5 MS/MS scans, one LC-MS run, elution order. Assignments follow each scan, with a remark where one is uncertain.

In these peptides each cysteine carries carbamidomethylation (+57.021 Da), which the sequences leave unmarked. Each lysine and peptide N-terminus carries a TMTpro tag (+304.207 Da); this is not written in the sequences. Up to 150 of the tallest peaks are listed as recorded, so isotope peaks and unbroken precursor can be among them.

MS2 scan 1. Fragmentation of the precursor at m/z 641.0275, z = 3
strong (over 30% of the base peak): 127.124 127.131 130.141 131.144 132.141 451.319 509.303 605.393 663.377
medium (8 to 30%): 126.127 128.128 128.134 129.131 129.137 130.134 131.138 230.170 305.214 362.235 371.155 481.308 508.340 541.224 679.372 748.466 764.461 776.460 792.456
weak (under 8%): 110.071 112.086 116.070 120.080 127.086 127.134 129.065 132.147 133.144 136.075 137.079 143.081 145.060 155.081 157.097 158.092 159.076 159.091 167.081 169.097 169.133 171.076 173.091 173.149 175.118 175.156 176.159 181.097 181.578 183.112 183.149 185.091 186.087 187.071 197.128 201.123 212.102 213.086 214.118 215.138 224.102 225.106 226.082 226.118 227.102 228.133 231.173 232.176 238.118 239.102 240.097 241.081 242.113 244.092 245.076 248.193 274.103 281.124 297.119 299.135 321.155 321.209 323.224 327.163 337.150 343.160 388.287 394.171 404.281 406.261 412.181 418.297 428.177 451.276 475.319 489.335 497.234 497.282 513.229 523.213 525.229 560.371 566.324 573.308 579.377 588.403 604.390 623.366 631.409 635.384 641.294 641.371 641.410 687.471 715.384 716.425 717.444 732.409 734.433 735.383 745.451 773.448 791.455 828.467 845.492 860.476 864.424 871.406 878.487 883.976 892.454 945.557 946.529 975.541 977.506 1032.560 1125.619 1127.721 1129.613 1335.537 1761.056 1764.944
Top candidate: GFPGLP[+15.9949]GPSGEPGK
Assignment confidence: 70%
Peak annotations: y1 451.319; y2 508.340; y3 605.393; y4 734.433; y5 791.455; y6 878.487; y7 975.541; y8 1032.560; y9++ 573.308; b1 362.235; b2 509.303; b4 663.377; b5 776.460; b7 946.529; y4-H2O 716.425; y5-H2O 773.448; y6-H2O 860.476; a2 481.308; a4 635.384; a5 748.466; internal-PG-CO 127.086; internal-P[+15.9949]G-CO 143.081; internal-SG 145.060; internal-PG 155.081; internal-PS-CO 157.097; internal-GE-CO 159.076; internal-PS-H2O 167.081; internal-P[+15.9949]G 171.076; internal-PS 185.091; internal-GE 187.071; internal-GPS-H2O 224.102; internal-EP 227.102; internal-GPS 242.113; internal-SGE 274.103; internal-GPSG 299.135; internal-PSGE 371.155; internal-P[+15.9949]GPSG 412.181; internal-PSGEPG 525.229; internal-P[+15.9949]GPSGE 541.224; imm(F) 120.080; intact tag 305.214; tag reporter 126.127; tag reporter 127.124; tag reporter 127.131; tag reporter 127.134; tag reporter 128.128; tag reporter 128.134; tag reporter 129.131; tag reporter 129.137; tag reporter 130.134; tag reporter 130.141; tag reporter 131.138; tag reporter 131.144; tag reporter 132.141; tag reporter 132.147; tag reporter 133.144; internal-GPS-H2O isotope 225.106

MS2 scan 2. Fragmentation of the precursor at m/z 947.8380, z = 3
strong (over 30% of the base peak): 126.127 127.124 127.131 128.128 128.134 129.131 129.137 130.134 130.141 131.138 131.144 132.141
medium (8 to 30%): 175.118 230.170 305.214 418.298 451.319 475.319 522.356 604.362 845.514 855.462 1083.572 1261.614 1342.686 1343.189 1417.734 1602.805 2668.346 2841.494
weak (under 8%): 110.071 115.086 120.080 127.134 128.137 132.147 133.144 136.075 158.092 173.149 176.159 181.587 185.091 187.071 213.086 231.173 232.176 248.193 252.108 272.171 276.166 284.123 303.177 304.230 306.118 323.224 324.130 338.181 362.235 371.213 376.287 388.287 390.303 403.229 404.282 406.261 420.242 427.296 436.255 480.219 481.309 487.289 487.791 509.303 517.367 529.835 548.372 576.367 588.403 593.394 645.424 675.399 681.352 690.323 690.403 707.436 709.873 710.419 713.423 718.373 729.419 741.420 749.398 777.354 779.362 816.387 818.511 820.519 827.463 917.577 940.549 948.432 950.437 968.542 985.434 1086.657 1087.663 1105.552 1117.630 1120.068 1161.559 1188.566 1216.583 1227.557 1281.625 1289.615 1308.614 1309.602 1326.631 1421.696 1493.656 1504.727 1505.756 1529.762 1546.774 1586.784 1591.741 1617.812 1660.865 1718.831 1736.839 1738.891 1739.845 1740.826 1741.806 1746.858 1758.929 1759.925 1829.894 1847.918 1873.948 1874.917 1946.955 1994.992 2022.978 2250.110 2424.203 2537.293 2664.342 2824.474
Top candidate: LGEHNIDVLEGNEQFINAAK with a sodium ion in place of a proton (+21.982 Da) (unlocalised)
Assignment confidence: 90%
Peak annotations: y1 451.319; y2 522.356; y3 593.394; y4 707.436; y5 820.519; y10 1417.734; y11 1546.774; y13 1758.929; y14 1873.948; y19 2424.203; b1 418.298; b2 475.319; b3 604.362; b4 741.420; b4++ 371.213; b5 855.462; b6 968.542; b7 1083.572; b13 1746.858; b14 1874.917; y4-NH3 690.403; y11-NH3 1529.762; a1 390.303; a3 576.367; a4 713.423; a5 827.463; a6 940.549; precursor 2841.494; internal-GEH-H2O 306.118; internal-GEH 324.130; internal-HNID 480.219; imm(H) 110.071; imm(F) 120.080; intact tag 305.214; tag reporter 126.127; tag reporter 127.124; tag reporter 127.131; tag reporter 127.134; tag reporter 128.128; tag reporter 128.134; tag reporter 128.137; tag reporter 129.131; tag reporter 129.137; tag reporter 130.134; tag reporter 130.141; tag reporter 131.138; tag reporter 131.144; tag reporter 132.141; tag reporter 132.147; tag reporter 133.144; y13 isotope 1759.925

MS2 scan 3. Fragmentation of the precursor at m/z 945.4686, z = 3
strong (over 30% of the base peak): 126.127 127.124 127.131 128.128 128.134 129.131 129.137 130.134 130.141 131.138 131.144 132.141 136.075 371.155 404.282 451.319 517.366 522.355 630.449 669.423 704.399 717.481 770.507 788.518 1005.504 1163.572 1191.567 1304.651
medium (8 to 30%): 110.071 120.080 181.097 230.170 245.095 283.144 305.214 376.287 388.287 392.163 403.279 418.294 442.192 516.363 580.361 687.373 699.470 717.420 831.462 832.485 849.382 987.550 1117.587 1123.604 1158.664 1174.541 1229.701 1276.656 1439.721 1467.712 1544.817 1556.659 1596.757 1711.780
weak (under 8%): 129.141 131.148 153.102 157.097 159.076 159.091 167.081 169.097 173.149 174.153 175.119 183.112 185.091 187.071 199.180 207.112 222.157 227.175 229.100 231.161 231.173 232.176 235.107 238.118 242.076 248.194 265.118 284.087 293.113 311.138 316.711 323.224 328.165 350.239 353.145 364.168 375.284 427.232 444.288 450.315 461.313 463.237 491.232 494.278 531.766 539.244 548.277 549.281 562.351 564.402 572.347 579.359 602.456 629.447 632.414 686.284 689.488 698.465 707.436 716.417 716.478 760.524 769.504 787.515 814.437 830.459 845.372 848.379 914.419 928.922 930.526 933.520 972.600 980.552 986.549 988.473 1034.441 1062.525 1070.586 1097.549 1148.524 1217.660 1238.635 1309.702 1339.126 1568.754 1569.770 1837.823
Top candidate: RQDWDGELYEN[+0.9840]GSFYFAK
Assignment confidence: 90%
Modified residues: deamidation on N11
Bond coverage: 13 of 17
Stretches of unproven order: Q2-D3, W4-D5, G12-F14
Peak annotations: y1 451.319; y2 522.355; y3 669.423; y4 832.485; y7 1123.604; y8 1238.635; b1 461.313; b1++ 231.161; b3 704.399; b5 1005.504; b6 1062.525; b6++ 531.766; b7 1191.567; b8 1304.651; b9 1467.712; b10 1596.757; b11 1711.780; b2-NH3 572.347; b3-NH3 687.373; b5-NH3 988.473; b7-NH3 1174.541; b13-H2O 1837.823; a7 1163.572; a8 1276.656; a9 1439.721; a10 1568.754; imm(F) 120.080; imm(Y) 136.075; imm(W) 159.091; intact tag 305.214; tag reporter 126.127; tag reporter 127.124; tag reporter 127.131; tag reporter 128.128; tag reporter 128.134; tag reporter 129.131; tag reporter 129.137; tag reporter 129.141; tag reporter 130.134; tag reporter 130.141; tag reporter 131.138; tag reporter 131.144; tag reporter 131.148; tag reporter 132.141; a10 isotope 1569.770

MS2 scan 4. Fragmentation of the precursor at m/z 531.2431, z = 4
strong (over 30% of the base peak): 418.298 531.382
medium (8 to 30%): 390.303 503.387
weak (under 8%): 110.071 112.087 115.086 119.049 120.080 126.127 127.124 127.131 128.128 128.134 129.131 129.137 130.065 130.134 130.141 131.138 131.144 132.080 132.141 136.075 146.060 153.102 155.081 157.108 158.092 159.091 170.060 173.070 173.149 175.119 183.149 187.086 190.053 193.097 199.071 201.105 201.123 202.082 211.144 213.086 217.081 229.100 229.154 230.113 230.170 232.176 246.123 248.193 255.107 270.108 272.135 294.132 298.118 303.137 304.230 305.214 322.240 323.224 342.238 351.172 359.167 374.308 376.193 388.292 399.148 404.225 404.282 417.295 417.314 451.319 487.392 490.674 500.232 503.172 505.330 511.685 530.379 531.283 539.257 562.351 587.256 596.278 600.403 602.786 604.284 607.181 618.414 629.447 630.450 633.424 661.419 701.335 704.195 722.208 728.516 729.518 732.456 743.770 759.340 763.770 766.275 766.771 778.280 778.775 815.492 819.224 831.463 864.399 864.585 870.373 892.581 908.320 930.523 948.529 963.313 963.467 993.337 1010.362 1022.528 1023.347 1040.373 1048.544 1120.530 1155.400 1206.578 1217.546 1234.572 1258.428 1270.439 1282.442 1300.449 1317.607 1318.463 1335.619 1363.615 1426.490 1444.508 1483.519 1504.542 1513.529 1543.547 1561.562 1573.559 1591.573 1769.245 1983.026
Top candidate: LISWYDNEYGYSNR with a calcium ion in place of two protons (+37.947 Da); the site is not settled
Assignment confidence: 40%
Peak annotations: y1 175.119; y3 376.193; y4 539.257; y5 596.278; y6 759.340; y9 1155.400; y10 1318.463; y11 1504.542; y12 1591.573; b1 418.298; b3 618.414; b6 1120.530; b7 1234.572; b8 1363.615; y1-H2O 157.108; y1-NH3 158.092; y2-NH3 272.135; y3-NH3 359.167; y7-H2O 870.373; y10-H2O 1300.449; y11-H2O++ 743.770; y12-H2O 1573.559; b3-H2O 600.403; b7-NH3 1217.546; a1 390.303; a2 503.387; a7 1206.578; a8 1335.619; internal-IS 201.123; internal-SN 202.082; imm(R-NH3) 112.087; imm(Y) 136.075; imm(W) 159.091; intact tag 305.214; tag reporter 126.127; tag reporter 127.124; tag reporter 127.131; tag reporter 128.128; tag reporter 128.134; tag reporter 129.131; tag reporter 129.137; tag reporter 130.134; tag reporter 130.141; tag reporter 131.138; tag reporter 131.144; tag reporter 132.141

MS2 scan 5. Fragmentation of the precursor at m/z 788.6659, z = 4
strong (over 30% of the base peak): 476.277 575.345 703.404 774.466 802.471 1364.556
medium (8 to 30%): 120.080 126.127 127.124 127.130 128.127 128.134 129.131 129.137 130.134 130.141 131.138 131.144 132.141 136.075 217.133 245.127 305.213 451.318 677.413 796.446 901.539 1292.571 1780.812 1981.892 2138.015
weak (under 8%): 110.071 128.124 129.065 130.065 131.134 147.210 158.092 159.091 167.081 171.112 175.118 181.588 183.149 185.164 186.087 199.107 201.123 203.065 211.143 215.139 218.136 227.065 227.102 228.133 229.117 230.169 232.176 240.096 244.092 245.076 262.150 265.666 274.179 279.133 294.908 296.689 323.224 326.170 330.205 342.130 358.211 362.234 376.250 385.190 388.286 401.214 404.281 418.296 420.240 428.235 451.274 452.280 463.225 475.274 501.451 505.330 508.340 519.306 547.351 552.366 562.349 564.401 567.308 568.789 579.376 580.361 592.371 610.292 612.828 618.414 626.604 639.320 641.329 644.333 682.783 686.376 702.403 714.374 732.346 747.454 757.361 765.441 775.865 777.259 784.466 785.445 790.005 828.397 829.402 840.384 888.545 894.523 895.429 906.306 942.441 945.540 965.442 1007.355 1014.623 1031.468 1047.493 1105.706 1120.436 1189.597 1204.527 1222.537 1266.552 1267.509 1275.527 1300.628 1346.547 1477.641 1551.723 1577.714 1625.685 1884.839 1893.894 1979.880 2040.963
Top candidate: GNVQVVIPFLTESYSSSQDPPEK and a sodium ion in place of a proton (+21.982 Da), position not fixed by the fragments
Assignment confidence: 90%
Peak annotations: y1 451.318; y2 580.361; y3 677.413; y4 774.466; y9 1300.628; y10++ 732.346; y11++ 775.865; y12++ 840.384; y13 1780.812; y14 1893.894; y15 2040.963; y16 2138.015; b1 362.234; b2 476.277; b3 575.345; b4 703.404; b5 802.471; b6 901.539; b7 1014.623; y2-H2O 562.349; y3-H2O++ 330.205; b4-NH3 686.376; b5-H2O 784.466; b5-NH3 785.445; a3 547.351; internal-IP-CO 183.149; internal-PE-CO 199.107; internal-IP 211.143; internal-LT 215.139; internal-PF-CO 217.133; internal-PE 227.102; internal-VQ 228.133; internal-PF 245.127; internal-IPF 358.211; imm(F) 120.080; imm(Y) 136.075; intact tag 305.213; tag reporter 126.127; tag reporter 127.124; tag reporter 127.130; tag reporter 128.124; tag reporter 128.127; tag reporter 128.134; tag reporter 129.131; tag reporter 129.137; tag reporter 130.134; tag reporter 130.141; tag reporter 131.134; tag reporter 131.138; tag reporter 131.144; tag reporter 132.141; internal-PF-CO isotope 218.136

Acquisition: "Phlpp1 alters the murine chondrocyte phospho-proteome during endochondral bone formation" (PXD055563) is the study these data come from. The sample was sourced from Mus musculus. Conditions of this sample: material: chondrocytes; extract: total protein (unenriched); fraction: 11. Digestion was done with trypsin. Data acquired on Orbitrap Fusion Lumos.